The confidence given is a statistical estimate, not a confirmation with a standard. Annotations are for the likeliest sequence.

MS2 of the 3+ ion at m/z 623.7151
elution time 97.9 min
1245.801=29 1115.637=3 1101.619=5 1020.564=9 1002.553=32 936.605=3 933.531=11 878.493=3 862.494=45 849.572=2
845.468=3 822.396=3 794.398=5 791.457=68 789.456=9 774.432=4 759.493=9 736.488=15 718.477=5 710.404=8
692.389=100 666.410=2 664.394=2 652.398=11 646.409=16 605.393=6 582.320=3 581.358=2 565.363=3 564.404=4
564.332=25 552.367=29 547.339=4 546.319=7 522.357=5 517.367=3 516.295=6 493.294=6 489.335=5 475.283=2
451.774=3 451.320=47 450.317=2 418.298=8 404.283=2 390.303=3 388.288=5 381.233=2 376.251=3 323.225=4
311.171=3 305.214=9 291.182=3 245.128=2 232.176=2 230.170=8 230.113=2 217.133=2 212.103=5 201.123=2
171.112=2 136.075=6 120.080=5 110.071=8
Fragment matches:
451.320,y(1) +K[+304.2071]
552.367,y(2) +T
736.488,y(4) +LA
849.572,y(5) +L
936.605,y(6) +S
493.294,b(2) +[+304.2071]-ST
564.332,b(3) +A
692.389,b(4) +Q
791.457,b(5) +V
862.494,b(6) +A
933.531,b(7) +A
1020.564,b(8) +S
605.393,y(3)-H2O
718.477,y(4)-H2O
475.283,b(2)-H2O
546.319,b(3)-H2O
774.432,b(5)-NH3
845.468,b(6)-NH3
1002.553,b(8)-H2O
1115.637,b(9)-H2O
664.394,a(4)
171.112,VA internal
201.123,SL internal
212.103,AAS-H2O internal
230.113,AAS internal
305.214,intact tag
Proposed sequence: [+304.2071]-STAQVAASLLATK[+304.2071], probability 99%
Modified residues: a TMTpro tag on the N-terminus and a TMTpro tag on K13 | Precursor error: +0.4 ppm | Bonds covered: 10 of 12 | Source protein: CDKN2A-interacting protein (Cdkn2aip, Q8BI72) | Protein positions: 355-367 | Species: Mus musculus | Observed mass: 1868.123 Da | Order not fixed by the main ion series: S1-T2, L10-A11

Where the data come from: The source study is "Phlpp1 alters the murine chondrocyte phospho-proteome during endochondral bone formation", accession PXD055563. Sample origin: Mus musculus. Recorded for this sample: material: chondrocytes; extract: total protein (unenriched); fraction: 05. Digestion enzyme: trypsin. Source instrument: Orbitrap Fusion Lumos.